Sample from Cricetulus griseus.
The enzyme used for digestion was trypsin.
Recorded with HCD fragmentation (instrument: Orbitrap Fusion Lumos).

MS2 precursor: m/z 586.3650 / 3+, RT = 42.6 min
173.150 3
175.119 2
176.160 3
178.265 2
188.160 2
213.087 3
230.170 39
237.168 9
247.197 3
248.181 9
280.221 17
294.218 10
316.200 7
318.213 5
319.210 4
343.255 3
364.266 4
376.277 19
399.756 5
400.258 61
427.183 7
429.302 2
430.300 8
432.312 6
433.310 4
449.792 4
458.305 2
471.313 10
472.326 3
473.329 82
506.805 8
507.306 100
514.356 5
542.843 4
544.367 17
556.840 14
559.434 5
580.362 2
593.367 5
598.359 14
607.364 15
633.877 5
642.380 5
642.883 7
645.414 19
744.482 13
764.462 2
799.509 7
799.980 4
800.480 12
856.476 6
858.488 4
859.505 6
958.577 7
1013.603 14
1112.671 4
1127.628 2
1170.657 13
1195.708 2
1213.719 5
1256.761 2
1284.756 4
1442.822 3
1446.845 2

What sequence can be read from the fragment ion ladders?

The 3+ precursor at m/z 586.3650 corresponds to a neutral mass of 1756.073 Da.

Stepping through the y ions from the C-terminus, beginning from water plus a proton (19.018):
y1 376.277: +357.259 = K(+229.16)
y2 473.329: +97.052 = P
y3 544.367: +71.038 = A
y4 645.414: +101.047 = T
y5 744.482: +99.068 = V
y6 859.505: +115.023 = D
y7 958.577: +99.072 = V
y9 1170.657: +212.080 = a gap that could be D + P
Gap between the last y ion and the whole peptide (MH+): 586.42 = K(+229.16) with the terminal +229.16

Series: b; read from: N-terminus; start: a proton (1.007):
b? 799.509: +798.502 = an open gap
b? 1013.603: +214.094 = a gap that could be D + V
b? 1112.671: +99.068 = V
b? 1213.719: +101.048 = T
b? 1284.756: +71.037 = A
Beyond the last b ion, up to the whole peptide (MH+, less water): 454.31 = a gap that could be K(+229.16) + P

Sequence with mass gaps: (+229.16)-K(+229.16)(212.080 Da)VDVTAPK(+229.16).

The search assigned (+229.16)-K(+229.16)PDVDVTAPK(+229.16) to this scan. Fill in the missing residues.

- PD: calculated 212.080, observed 212.080
The whole peptide comes to 1756.070 Da, against 1756.073 measured.

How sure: 99%
Matched peaks:
m/z 376.277: y1 +K(+229.16)
m/z 473.329: y2 +P
m/z 237.168: y2^2+
m/z 544.367: y3 +A
m/z 645.414: y4 +T
m/z 744.482: y5 +V
m/z 859.505: y6 +D
m/z 958.577: y7 +V
m/z 1170.657: y9 +PD
m/z 294.218: b1^2+ +(+229.16)-K(+229.16)
m/z 799.509: b3 +PD
m/z 400.258: b3^2+
m/z 449.792: b4^2+ +V
m/z 1013.603: b5 +D
m/z 507.306: b5^2+
m/z 1112.671: b6 +V
m/z 556.840: b6^2+
m/z 1213.719: b7 +T
m/z 607.364: b7^2+
m/z 1284.756: b8 +A
m/z 642.883: b8^2+
m/z 1195.708: b7-18
m/z 598.359: b7-18^2+
m/z 633.877: b8-18^2+
m/z 559.434: a1
m/z 1256.761: a8
m/z 580.362: precursor-18^3+
m/z 213.087: int. PD
m/z 427.183: int. PDVD
m/z 230.170: cleaved tag